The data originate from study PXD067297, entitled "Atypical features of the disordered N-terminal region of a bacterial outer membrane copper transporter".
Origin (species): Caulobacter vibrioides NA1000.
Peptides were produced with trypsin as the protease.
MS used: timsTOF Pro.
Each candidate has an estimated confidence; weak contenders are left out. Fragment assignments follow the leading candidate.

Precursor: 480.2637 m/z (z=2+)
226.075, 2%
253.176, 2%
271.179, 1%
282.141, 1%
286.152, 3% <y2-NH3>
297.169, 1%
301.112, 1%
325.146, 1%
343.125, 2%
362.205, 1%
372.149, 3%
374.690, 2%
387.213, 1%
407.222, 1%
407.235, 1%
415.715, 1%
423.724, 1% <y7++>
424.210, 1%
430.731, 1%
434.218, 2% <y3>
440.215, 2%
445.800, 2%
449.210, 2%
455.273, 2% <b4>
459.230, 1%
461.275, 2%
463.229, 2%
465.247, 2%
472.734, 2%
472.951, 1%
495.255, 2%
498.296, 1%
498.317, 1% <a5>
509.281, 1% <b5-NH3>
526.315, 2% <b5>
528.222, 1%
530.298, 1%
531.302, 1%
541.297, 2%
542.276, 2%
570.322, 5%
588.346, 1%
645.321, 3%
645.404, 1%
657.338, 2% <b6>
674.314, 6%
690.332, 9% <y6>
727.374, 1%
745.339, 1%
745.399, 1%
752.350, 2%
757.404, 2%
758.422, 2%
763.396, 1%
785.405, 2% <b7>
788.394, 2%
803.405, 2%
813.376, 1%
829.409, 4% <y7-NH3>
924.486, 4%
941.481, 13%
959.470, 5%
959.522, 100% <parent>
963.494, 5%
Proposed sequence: LRGQAMQR (probable)
Mods: none
Chemical formula: C38H70N16O11S
Monoisotopic mass: 958.5131 Da
Mass error: -0.2 ppm
Backbone bonds with an ion: 6 of 7
Protein match: Malonyl CoA-acyl carrier protein transacylase (CCNA_01746, A0A0H3C853)
Protein positions: 118-125
Species: Caulobacter vibrioides
Residues whose order the peaks leave open: G3-Q4